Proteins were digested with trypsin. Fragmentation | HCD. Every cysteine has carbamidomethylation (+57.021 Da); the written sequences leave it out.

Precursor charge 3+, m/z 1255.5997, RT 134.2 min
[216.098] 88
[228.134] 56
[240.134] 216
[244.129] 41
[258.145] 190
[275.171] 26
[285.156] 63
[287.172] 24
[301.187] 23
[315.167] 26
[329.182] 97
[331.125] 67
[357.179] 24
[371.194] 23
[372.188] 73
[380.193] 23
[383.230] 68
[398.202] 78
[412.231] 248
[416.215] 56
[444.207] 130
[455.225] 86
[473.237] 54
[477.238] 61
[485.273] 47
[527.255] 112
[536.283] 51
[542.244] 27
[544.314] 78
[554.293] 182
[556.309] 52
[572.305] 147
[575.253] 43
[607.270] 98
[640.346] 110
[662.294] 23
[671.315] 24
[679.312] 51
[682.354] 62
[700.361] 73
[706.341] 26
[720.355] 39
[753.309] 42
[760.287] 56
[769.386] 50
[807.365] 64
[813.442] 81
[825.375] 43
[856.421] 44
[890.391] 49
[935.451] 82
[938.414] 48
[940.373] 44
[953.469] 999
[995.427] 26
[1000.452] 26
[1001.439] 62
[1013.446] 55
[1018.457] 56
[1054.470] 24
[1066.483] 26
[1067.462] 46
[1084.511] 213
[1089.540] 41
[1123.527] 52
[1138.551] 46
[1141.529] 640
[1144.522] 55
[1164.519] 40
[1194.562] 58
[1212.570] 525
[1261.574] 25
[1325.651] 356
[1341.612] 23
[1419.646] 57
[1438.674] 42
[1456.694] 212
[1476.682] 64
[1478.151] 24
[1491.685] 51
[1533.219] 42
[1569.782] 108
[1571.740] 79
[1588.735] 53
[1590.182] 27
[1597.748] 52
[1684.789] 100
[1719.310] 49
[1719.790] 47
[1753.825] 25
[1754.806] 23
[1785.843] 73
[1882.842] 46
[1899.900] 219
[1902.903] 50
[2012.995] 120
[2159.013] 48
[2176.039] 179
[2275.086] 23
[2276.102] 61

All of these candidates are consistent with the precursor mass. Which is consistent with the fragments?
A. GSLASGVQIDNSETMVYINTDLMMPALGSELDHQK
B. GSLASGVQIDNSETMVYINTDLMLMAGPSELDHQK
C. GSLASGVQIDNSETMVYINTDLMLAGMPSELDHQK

Answer: C, GSLASGVQIDNSETMVYINTDLMLAGMPSELDHQK.

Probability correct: 99%
Ions assigned: 275.171 = y2; 412.231 = y3; 527.255 = y4; 640.346 = y5; 769.386 = y6; 856.421 = y7; 953.469 = y8; 477.238 = y8++; 1084.511 = y9; 1141.529 = y10; 1212.570 = y11; 1325.651 = y12; 1456.694 = y13; 1569.782 = y14; 1684.789 = y15; 1785.843 = y16; 1899.900 = y17; 2012.995 = y18; 2176.039 = y19; 2275.086 = y20; 1476.682 = y26++; 1533.219 = y27++; 258.145 = b3; 329.182 = b4; 416.215 = b5; 473.237 = b6; 572.305 = b7; 700.361 = b8; 813.442 = b9; 935.451 = y8-H2O; 1123.527 = y10-H2O; 1194.562 = y11-H2O; 1438.674 = y13-H2O; 2159.013 = y19-NH3; 1588.735 = y28-NH3++; 240.134 = b3-H2O; 398.202 = b5-H2O; 455.225 = b6-H2O; 554.293 = b7-H2O; 682.354 = b8-H2O; 1341.612 = b14-H2O; 1571.740 = b16-H2O; 301.187 = a4; 544.314 = a7; 216.098 = int(NT); 228.134 = int(VQ); 244.129 = int(SGV); 285.156 = int(GVQ); 315.167 = int(ASGV); 331.125 = int(NSE); 357.179 = int(QID); 372.188 = int(SGVQ); 444.207 = int(INTD); 542.244 = int(PSELD); 2276.102 = y20 isotope